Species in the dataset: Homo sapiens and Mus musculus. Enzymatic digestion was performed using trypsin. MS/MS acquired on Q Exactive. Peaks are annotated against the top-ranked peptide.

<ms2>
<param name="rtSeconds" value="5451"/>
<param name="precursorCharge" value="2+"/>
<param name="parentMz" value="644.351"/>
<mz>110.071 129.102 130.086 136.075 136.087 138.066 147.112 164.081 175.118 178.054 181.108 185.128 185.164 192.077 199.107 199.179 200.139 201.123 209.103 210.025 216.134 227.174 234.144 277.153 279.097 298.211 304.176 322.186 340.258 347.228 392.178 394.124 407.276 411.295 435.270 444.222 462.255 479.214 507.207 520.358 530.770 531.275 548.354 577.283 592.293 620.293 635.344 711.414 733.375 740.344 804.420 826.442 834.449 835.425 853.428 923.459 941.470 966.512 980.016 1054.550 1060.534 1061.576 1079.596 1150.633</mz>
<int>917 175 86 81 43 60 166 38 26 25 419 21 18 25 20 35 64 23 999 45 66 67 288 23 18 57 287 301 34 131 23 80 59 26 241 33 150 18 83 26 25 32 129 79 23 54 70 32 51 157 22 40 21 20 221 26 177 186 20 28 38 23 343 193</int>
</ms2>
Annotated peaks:
  110.071 imm(H)
  129.102 y1-H2O
  130.086 y1-NH3
  136.075 imm(Y)
  147.112 y1
  181.108 a2
  185.128 internal AL
  199.179 internal LI-CO
  201.123 internal LS
  209.103 b2
  216.134 y2-H2O
  227.174 internal LI
  234.144 y2
  277.153 internal IY
  279.097 internal YD
  298.211 internal ALI
  304.176 b3-H2O
  322.186 b3
  340.258 internal LII
  347.228 y3
  392.178 internal IYD
  394.124 internal YDD
  407.276 a4
  411.295 internal ALII
  435.270 b4
  462.255 y4
  507.207 internal IYDD
  520.358 a5
  548.354 b5
  577.283 y5
  635.344 p-H2O++
  711.414 b6
  740.344 y6
  826.442 b7
  853.428 y7
  923.459 b8-H2O
  941.470 b8
  966.512 y8
  1054.550 b9
  1061.576 y9-H2O
  1079.596 y9
  1150.633 y10
Proposed peptides: {"HALIIYDDLSK": "very strong"}
Share of listed intensity explained: 90%
Backbone bonds with an ion: 10 of 10
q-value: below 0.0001
Observed mass: 1286.687 Da
Order taken from the database: none